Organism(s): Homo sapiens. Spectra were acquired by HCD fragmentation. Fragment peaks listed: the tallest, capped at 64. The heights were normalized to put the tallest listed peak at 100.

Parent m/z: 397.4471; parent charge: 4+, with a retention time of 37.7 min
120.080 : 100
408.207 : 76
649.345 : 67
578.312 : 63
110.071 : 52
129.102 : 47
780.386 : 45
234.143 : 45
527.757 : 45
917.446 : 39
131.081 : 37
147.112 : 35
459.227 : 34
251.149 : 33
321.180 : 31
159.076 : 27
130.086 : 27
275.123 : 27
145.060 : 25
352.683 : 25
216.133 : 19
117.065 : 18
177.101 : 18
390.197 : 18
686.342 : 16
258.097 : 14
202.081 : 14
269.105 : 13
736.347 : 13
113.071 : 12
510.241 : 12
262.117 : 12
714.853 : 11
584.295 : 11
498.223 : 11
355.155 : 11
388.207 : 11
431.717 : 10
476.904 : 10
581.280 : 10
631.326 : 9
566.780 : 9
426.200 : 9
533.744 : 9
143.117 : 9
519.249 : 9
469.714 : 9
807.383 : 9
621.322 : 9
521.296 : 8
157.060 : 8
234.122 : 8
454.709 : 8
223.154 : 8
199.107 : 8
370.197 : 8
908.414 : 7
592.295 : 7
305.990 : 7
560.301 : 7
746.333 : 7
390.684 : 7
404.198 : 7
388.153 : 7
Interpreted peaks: 147.112 = y1 | 234.143 = y2 | 408.207 = y4 | 521.296 = y5 | 578.312 = y6 | 649.345 = y7 | 780.386 = y8 | 917.446 = y9 | 459.227 = y9^2 | 527.757 = y10^2 | 584.295 = y11^2 | 686.342 = y13^2 | 714.853 = y14^2 | 476.904 = y14^3 | 159.076 = b2 | 807.383 = b8 | 404.198 = b8^2 | 469.714 = b9^2 | 533.744 = b11^2 | 129.102 = y1-H2O | 130.086 = y1-NH3 | 216.133 = y2-H2O | 390.197 = y4-H2O | 560.301 = y6-H2O | 581.280 = b12-H2O^2 | 131.081 = a2 | 117.065 = internal SG-CO | 145.060 = internal SG | 202.081 = internal SGG | 223.154 = internal LH-CO | 251.149 = internal LH | 262.117 = internal GGF | 269.105 = internal HM | 275.123 = internal HH | 388.207 = internal LHH | 519.249 = internal LHHM | 110.071 = immonium H | 120.080 = immonium F
Sequence: ASGGFLHHMAGLSSSK
Match confidence: secure, 99%
Competing matches: n/a
Modified residues: none; Matched intensity: 78%; Bond coverage: 12 of 15; Protein match: Polymerase delta-interacting protein 3 (POLDIP3, Q9BY77); Protein's organism: Homo sapiens; Observed mass: 1585.759 Da